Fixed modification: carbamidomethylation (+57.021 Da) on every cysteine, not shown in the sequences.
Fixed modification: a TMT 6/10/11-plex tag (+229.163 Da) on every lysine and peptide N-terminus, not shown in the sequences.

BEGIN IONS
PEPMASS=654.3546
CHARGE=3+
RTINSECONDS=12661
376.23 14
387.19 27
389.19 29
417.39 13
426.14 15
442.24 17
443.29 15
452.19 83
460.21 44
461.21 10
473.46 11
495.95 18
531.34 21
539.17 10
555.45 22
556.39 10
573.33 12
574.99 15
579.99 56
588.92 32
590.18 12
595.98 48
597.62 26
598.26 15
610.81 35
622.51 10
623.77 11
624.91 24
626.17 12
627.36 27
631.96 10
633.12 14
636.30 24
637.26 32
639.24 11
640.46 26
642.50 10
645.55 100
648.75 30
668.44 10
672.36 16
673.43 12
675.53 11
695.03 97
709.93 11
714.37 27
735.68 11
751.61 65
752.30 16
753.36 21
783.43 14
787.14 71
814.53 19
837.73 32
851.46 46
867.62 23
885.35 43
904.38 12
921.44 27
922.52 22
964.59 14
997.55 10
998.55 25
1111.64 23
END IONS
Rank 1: GYPNEEAAEVVLATLR
Probability: 90%
Calculated mass: 1960.0468 Da
Explained intensity: 33%
Bonds covered: 6 of 15
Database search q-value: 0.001
Observed mass: 1960.042 Da
Specificity: one end was not made by the enzyme
Fragment matches: 389.19 = y(3) | 460.21 = y(4) | 461.21 = y(4) iso1 | 531.34 = b(8)^2 | 573.33 = y(5) | 595.98 = b(9)^2 | 645.55 = b(10)^2 | 672.36 = y(6) | 695.03 = b(11)^2 | 751.61 = b(12)^2 | 787.14 = b(13)^2 | 837.73 = b(14)^2 or y(15)^2

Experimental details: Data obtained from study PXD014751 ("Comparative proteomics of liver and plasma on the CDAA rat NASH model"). organism=Rattus norvegicus. Sample conditions: strain: Han Wistar (RjHan:WI); time: 12 weeks on diet; diet: CDAA and CSAA animals mixed in one TMT plex. The digesting enzyme was trypsin. Fragmentation by CID; spectra measured on Orbitrap Fusion Lumos. Fragments were measured at unit resolution, so match them within 0.5 m/z.